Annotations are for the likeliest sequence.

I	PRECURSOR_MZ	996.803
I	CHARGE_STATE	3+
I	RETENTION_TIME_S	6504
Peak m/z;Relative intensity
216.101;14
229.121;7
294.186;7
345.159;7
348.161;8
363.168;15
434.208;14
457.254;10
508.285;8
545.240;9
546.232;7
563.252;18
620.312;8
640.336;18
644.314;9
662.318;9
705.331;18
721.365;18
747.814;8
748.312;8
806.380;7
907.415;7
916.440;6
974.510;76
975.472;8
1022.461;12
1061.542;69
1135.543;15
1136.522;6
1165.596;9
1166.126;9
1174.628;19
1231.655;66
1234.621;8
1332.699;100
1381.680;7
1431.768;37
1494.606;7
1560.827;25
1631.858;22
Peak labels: 705.331 = y7, 806.380 = y8 +T, 907.415 = y9 +T, 1022.461 = y10 +D, 1135.543 = y11 +I, 1234.621 = y12 +V, 1381.680 = y13 +F, 1494.606 = b15
First choice: ESLSGDTGSLSC[+57.0215]DNALFVIDTTPGMSADK, very likely, 90%
Monoisotopic mass: 2987.3376 Da
Matched intensity: 11%
Backbone bonds with an ion: 8 of 28
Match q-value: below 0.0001
Protein: Deoxynucleotidyltransferase terminal-interacting protein 2 (DNTTIP2, Q5QJE6)
Residues: 473-501
Protein's organism: Homo sapiens
Precursor neutral mass: 2987.387 Da
Likely co-fragmented peptide: NTFAEVTGLSPGVTYYFK, charge 2, m/z 997.51; its peaks: 216.101 = b2, 294.186 = y2, 363.168 = b3, 434.208 = b4, 563.252 = b5, 620.312 = y4, 662.318 = b6, 721.365 = y5, 974.510 = y8, 1061.542 = y9, 1174.628 = y10, 1231.655 = y11, 1332.699 = y12, 1431.768 = y13, 1631.858 = y15

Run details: The sample originates from Homo sapiens. Digestion of the proteins employed trypsin. For these measurements the instrument was Q Exactive and fragmentation was done by HCD.